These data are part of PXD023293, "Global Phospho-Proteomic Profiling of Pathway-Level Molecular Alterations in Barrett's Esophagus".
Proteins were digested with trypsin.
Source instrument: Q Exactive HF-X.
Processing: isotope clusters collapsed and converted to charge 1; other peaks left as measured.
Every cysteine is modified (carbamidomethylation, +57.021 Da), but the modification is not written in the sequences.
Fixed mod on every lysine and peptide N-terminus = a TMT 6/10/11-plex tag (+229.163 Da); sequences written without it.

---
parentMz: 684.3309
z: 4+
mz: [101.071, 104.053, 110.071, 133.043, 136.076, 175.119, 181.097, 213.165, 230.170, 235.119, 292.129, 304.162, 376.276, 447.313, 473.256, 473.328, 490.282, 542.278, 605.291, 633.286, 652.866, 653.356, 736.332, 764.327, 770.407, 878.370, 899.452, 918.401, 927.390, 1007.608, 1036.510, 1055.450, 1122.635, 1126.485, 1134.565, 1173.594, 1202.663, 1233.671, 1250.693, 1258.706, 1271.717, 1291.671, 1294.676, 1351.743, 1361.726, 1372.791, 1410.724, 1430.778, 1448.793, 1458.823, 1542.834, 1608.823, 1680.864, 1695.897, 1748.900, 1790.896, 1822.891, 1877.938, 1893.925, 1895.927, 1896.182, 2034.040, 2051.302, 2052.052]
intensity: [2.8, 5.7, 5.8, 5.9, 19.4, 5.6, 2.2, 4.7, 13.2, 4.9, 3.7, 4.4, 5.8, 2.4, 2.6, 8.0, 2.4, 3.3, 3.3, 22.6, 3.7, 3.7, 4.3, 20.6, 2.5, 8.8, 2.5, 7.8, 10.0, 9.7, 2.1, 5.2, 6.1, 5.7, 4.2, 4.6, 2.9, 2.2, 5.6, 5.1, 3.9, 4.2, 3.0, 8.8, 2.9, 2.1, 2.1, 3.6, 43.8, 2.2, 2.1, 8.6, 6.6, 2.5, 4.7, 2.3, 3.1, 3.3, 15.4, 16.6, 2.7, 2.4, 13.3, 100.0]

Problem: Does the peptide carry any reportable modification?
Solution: No modification to report.

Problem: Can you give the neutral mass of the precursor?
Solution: The m/z less the proton mass (1.00728), all multiplied by 4, is 2733.294 Da.

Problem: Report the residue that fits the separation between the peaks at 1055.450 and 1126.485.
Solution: Gap of 71.035 observed, consistent with residue mass 71.037 for alanine (A).

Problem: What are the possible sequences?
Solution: ENCMYQACPTQDCNKK
Confidence: high

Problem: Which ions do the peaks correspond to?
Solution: 376.276 y1, 1007.608 y4, 1122.635 y5, 1250.693 y6, 1351.743 y7, 1448.793 y8, 1608.823 y9, 473.256 b2, 633.286 b3, 764.327 b4, 927.390 b5, 1055.450 b6, 1126.485 b7, 1233.671 y6-NH3, 1430.778 y8-H2O, 1790.896 y11-NH3, 605.291 a3, 736.332 a4, 101.071 imm(Q), 104.053 imm(M), 133.043 imm(C(cam)), 136.076 imm(Y), 230.170 intact tag

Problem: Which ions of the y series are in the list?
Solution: y1, y4, y5, y6, y7, y8 and y9.

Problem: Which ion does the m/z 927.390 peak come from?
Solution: That peak, m/z 927.390, is b5: the first 5 residues (ENCMY), charge 1+.

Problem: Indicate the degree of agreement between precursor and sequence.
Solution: The m/z should be 684.3311 in theory, so the error is -0.2 ppm.

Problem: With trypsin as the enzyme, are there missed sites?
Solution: 1: after K15.